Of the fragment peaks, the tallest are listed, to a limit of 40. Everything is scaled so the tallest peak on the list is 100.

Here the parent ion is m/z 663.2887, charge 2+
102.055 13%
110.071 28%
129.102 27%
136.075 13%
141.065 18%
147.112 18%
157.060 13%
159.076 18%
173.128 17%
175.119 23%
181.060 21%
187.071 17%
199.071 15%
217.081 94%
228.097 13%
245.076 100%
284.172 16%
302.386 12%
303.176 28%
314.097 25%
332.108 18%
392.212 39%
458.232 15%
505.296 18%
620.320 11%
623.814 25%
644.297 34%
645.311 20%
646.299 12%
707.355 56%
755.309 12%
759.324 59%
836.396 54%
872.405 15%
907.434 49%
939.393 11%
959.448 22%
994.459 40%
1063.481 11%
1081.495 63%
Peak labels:
* 245.076 = b2
* 217.081 = a2
* 1081.495 = y11
* 707.355 = y7
* 836.396 = y8
* 907.434 = y9
* 994.459 = y10
* 392.212 = y4
* 129.102 = y1-H2O
* 314.097 = b3-H2O
* 505.296 = y5
* 159.076 = internal-SA
* 332.108 = b3
* 141.065 = internal-SA-H2O
* 147.112 = y1
* 102.055 = E immonium
* 1063.481 = y11-H2O
* 620.320 = y6
Call: DESSAESDISSAK (99%)
Modified residues: none
Calculated monoisotopic mass: 1324.5630 Da
Precursor error: -0.1 ppm
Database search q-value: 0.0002
Measured neutral mass: 1324.563 Da

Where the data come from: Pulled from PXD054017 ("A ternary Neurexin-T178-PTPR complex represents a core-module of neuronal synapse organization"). Species listed for the study: Mus musculus and Rattus norvegicus. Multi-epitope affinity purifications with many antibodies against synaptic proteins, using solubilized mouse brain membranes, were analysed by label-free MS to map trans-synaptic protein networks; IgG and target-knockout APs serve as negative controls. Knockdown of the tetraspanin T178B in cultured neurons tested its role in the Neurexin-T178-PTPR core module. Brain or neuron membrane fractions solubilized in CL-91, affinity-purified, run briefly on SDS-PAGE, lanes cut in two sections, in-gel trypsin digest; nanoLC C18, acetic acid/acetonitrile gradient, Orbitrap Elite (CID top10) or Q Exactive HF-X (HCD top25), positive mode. Experimental condition: material: brain membrane fraction; treatment: none (input membranes); method: Q Exactive HF-X, HCD top25. The peptides come from proteins digested with trypsin. Fragmentation technique: HCD.